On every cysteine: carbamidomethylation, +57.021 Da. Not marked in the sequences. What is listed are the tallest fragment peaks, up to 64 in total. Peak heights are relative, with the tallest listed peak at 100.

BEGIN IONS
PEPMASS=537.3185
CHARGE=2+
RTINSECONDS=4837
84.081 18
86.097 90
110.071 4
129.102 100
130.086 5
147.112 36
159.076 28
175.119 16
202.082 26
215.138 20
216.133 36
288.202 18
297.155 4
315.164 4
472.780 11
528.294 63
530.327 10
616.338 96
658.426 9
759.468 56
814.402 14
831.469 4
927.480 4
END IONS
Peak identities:
mz,ion
175.119,y1 +R
288.202,y2 +L
530.327,y4 +IE
658.426,y5 +K
759.468,y6 +T
202.082,b2 +NS
315.164,b3 +I
297.155,b3-H2O
84.081,imm K-NH3
86.097,imm L/I
ID: NSITKIELR
ID confidence: almost certain
Chemical formula: C46H84N14O15
Mass error: -1.5 ppm
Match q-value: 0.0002
From protein: Ribonuclease E (rne, Q88LM4)
Location: 454-462
Species: Pseudomonas putida
Measured neutral mass: 1072.622 Da
Order taken from the database: N1-S2, I6-E7

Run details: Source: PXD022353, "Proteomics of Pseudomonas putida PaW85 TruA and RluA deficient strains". The analysed material came from Pseudomonas putida KT2440. Recorded for this sample: strain: PaW85 (KT2440 isogenic); material: whole cells; genotype: truA deletion; medium: M9 glucose + casamino acids; time: mid-log phase. For digestion, trypsin was used. The mass spectrometer used for acquisition was LTQ Orbitrap XL.